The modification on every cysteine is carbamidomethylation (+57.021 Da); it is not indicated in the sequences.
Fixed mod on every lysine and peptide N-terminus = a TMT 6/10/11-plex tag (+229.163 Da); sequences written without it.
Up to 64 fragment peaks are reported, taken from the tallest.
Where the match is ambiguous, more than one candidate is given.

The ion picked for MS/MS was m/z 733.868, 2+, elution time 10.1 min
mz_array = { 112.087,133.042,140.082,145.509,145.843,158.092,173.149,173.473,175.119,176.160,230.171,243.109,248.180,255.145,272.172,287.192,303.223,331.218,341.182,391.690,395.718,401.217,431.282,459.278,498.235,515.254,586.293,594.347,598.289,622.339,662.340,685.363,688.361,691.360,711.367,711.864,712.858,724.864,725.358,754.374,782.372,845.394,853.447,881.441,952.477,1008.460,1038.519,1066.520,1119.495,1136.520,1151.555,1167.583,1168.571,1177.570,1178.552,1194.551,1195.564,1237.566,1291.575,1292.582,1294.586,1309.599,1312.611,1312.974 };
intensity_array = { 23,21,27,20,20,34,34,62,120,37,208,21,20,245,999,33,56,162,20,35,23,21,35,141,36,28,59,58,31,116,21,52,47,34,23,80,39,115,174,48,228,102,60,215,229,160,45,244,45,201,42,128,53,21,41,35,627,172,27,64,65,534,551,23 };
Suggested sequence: TQYCVANEPR (almost certain)
Modified residues: only the fixed ones | Molecular formula: C59[13C]4H100N17[15N]O20S | Explained intensity: 67% | Observed mass: 1465.721 Da | Order not fixed by the main ion series: none
Annotation:
m/z 112.087: imm(R-NH3)
m/z 133.042: imm(C(cam))
m/z 158.092: y_1-NH3+
m/z 175.119: y_1+
m/z 230.171: cleaved tag
m/z 255.145: y_2-NH3+
m/z 272.172: y_2+
m/z 303.223: a_1+
m/z 331.218: b_1+
m/z 401.217: y_3+
m/z 431.282: a_2+
m/z 459.278: b_2+
m/z 498.235: y_4-NH3+
m/z 515.254: y_4+
m/z 586.293: y_5+
m/z 594.347: a_3+
m/z 622.339: b_3+
m/z 685.363: y_6+
m/z 724.864: prec-H2O++
m/z 725.358: prec-NH3++
m/z 754.374: a_4+
m/z 782.372: b_4+
m/z 845.394: y_7+
m/z 853.447: a_5+
m/z 881.441: b_5+
m/z 952.477: b_6+
m/z 1008.460: y_8+
m/z 1038.519: a_7+
m/z 1066.520: b_7+
m/z 1119.495: y_9-NH3+
m/z 1136.520: y_9+
m/z 1195.564: b_8+

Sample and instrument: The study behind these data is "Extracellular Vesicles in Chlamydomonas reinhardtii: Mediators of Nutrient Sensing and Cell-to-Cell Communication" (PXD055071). Taxonomy: Chlamydomonas reinhardtii. Experimental condition: material: extracellular vesicles from culture medium. The protease used was trypsin. Spectra from Orbitrap Fusion, fragmentation method HCD.